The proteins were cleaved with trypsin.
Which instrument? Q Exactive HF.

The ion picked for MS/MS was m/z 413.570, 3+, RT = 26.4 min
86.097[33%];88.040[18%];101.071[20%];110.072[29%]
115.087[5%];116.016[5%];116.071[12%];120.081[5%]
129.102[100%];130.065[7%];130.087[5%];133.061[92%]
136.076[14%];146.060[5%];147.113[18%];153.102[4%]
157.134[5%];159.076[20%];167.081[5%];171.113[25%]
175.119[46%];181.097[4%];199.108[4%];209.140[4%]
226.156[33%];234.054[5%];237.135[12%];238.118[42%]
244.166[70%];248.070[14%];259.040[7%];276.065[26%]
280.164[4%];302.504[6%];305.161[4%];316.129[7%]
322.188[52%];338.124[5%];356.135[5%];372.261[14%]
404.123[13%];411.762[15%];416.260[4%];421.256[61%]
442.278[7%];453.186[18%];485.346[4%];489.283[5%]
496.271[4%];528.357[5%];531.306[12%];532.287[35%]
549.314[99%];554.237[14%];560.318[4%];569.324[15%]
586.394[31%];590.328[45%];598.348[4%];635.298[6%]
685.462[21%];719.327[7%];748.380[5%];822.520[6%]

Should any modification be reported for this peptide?
Yes. Modification(s): dioxidation on W3.

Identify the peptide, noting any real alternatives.
TPW[Dioxidation]HVTIKPK
Estimated confidence: 0.90

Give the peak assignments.
y(1) at 147.113; y(2) at 244.166; y(3) at 372.261; y(4) at 485.346; y(5) at 586.394; y(6) at 685.462; y(7) at 822.520; y(7)(2+) at 411.762; y(9)(2+) at 569.324; b(2) at 199.108; b(4) at 554.237; y(1)-18 at 129.102; y(1)-17 at 130.087; y(2)-18 at 226.156; y(9)-18(2+) at 560.318; b(2)-18 at 181.097; b(5)-18 at 635.298; a(2) at 171.113; internal-PW[Dioxidation]H at 453.186; imm(L/I) at 86.097; imm(H) at 110.072

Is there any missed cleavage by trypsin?
None were missed.

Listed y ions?
y1, y2, y3, y4, y5, y6, y7 and y9.

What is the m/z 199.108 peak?
m/z 199.108 is labelled b(2), which refers to the first 2 residues (TP), charge 1+.

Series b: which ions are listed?
b2 and b4.